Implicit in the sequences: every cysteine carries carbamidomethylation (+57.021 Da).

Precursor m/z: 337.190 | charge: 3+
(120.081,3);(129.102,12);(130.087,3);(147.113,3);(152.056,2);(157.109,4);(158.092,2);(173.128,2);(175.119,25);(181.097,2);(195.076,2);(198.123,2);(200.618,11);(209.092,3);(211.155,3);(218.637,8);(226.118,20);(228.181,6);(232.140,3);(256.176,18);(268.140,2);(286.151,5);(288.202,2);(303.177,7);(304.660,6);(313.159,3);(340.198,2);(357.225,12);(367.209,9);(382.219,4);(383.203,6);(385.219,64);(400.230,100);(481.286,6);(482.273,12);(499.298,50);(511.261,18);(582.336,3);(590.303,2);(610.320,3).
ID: RVEPQPQR (near certain, 99%)
Formula: C42H72N16O13 | Backbone bonds with an ion: 6 of 7 | Stretches of unproven order: R1-V2
Explained peaks:
175.119: y1
303.177: y2
400.230: y3
200.618: y3^2
256.176: b2
385.219: b3
482.273: b4
157.109: y1-H2O
158.092: y1-NH3
286.151: y2-NH3
382.219: y3-H2O
383.203: y3-NH3
511.261: y4-NH3
304.660: y5-NH3^2
120.081: b2-NH3^2
367.209: b3-H2O
228.181: a2
357.225: a3
198.123: internal PQ-CO
226.118: internal PQ

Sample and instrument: Species: Arabidopsis thaliana. Thylakoids from rosettes solubilised with digitonin, fractions pelleted by differential centrifugation; short SDS-PAGE, in-gel trypsin digestion; C18 nanoLC 60 min gradient, Q Exactive HF data-dependent MS/MS, iRT peptides spiked. Sample conditions: strain: Col-0; genotype: wild type; material: thylakoid grana fraction. The enzyme used for digestion was trypsin. Fragment ions were generated by HCD.